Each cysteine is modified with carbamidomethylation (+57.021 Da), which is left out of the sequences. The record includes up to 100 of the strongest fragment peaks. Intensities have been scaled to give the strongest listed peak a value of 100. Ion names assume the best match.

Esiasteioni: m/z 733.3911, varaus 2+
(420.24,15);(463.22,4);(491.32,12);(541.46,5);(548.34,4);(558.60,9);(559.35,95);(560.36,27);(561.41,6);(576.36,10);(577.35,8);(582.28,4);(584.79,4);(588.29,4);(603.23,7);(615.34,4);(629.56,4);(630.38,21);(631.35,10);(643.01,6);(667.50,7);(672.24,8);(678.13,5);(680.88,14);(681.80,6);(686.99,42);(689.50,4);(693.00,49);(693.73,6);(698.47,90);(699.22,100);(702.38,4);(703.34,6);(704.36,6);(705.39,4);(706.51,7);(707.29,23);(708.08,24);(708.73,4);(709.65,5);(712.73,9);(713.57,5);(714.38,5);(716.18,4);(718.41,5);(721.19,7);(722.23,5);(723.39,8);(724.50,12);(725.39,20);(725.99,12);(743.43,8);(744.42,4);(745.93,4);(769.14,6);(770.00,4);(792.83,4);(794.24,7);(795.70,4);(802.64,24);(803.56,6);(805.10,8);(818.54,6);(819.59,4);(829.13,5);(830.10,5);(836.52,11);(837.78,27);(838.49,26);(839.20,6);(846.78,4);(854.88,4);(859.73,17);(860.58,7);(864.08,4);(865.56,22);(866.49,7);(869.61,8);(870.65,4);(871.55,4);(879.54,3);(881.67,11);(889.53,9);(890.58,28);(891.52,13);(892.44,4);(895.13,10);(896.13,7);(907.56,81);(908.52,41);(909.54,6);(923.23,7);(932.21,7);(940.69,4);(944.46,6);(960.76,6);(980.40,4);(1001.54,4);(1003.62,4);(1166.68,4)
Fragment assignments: 463.22 (b4), 548.34 (a5), 559.35 (y5), 560.36 (y5 isotope), 576.36 (b5), 630.38 (y6), 631.35 (y6 isotope), 723.39 (b6), 724.50 (p-H2O++), 743.43 (y7), 744.42 (y7 isotope), 818.54 (b7-H2O), 836.52 (b7), 889.53 (b8-H2O), 890.58 (y8), 891.52 (y8 isotope), 907.56 (b8), 908.52 (b8 isotope), 1003.62 (y9), 1166.68 (y10)
Hits:
1. EGIYIFIAPPSMK (confidence 0.99)
Calculated monoisotopic mass: 1464.7687 Da
Mass error: -0.7 ppm
Intensity explained: 32%
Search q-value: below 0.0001
Organism: Eubacterium limosum
Measured neutral mass: 1464.768 Da
Order not fixed by the main ion series: E1-I3, P9-K13

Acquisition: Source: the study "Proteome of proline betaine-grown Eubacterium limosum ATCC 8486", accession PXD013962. Sample origin: Eubacterium limosum. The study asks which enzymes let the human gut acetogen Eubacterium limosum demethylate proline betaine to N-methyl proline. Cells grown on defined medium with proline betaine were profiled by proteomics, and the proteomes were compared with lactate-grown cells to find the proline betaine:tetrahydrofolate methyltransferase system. Digestion was done with trypsin. For these measurements the instrument was Orbitrap Fusion. MS2 resolution: low (0.5 m/z tolerance).